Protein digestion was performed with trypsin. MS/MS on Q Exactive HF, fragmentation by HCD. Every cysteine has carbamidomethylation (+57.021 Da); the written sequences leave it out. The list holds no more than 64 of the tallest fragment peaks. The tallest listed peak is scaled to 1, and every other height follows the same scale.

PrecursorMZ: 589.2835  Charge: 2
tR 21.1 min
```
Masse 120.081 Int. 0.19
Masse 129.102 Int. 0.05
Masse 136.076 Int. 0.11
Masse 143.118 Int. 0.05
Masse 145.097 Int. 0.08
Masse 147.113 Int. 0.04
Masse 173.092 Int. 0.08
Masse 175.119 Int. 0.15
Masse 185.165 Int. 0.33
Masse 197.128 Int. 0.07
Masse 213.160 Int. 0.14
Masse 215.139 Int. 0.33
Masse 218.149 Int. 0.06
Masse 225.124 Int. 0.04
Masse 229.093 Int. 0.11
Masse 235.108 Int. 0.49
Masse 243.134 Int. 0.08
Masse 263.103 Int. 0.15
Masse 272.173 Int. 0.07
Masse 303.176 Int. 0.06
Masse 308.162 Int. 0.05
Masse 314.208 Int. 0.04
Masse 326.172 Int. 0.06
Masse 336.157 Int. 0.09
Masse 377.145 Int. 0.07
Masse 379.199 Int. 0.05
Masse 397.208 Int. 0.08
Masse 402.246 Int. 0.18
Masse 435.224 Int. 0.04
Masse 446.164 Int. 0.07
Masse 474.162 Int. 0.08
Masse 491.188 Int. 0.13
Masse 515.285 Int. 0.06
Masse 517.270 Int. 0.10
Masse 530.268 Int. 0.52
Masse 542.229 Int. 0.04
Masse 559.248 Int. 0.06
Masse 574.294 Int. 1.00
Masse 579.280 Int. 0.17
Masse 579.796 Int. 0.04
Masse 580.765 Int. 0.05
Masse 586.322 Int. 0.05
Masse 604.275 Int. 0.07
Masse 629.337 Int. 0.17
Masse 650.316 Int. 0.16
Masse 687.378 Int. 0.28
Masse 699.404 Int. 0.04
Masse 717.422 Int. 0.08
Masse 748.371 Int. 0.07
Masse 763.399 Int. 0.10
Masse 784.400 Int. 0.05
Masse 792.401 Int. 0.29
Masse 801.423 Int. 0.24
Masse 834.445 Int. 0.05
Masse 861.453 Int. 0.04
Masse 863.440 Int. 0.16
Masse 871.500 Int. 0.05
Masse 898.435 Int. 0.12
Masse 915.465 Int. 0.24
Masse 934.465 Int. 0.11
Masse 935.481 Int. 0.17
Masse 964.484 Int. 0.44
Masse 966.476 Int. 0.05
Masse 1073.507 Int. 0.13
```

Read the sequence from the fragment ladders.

Precursor m/z = 589.2835, charge = 2+, neutral mass = 1176.552 Da.

y fragments, read from the C-terminus, starting with one water and one proton (19.018):
y1 175.119: +156.101 = R
y2 303.176: +128.057 = Q
y3 402.246: +99.070 = V
y4 517.270: +115.024 = D
y5 574.294: +57.024 = G
y6 687.378: +113.084 = L/I
y7 801.423: +114.045 = N
y8 915.465: +114.042 = N
Spacing between the final y ion and MH+: 262.09 = a mass that would fit D + F, or M + M

Start at 1.007 (a proton) and follow the b series from the N-terminus:
b2 263.103: +262.096 = a mass that would fit D + F, or M + M
b3 377.145: +114.042 = N
b4 491.188: +114.043 = N
b5 604.275: +113.087 = L/I

Reading, N- to C-terminus: <262.096>NNLGDVQR (unresolved stretches are given as masses). I and L are not distinguished.

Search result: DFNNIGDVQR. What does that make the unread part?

DF accounts for the 262.096 gap (calc. 262.095).
Its calculated mass is 1176.552 Da, and the precursor gives 1176.552.

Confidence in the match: very strong
Matched peaks:
- 175.12: y1
- 303.18: y2
- 402.25: y3
- 517.27: y4
- 574.29: y5
- 687.38: y6
- 801.42: y7
- 915.47: y8
- 263.10: b2
- 377.15: b3
- 491.19: b4
- 604.28: b5
- 784.40: y7-NH3
- 898.44: y8-NH3
- 474.16: b4-NH3
- 235.11: a2
- 580.77: precursor-NH3++
- 229.09: internal NN
- 120.08: imm. F
Further peaks fit a co-eluting peptide: EITALAPSTM(+15.99)K (2+, m/z 589.31): y1 147.11, b2 243.13, y5 579.28, y6 650.32, y7 763.40, y9 935.48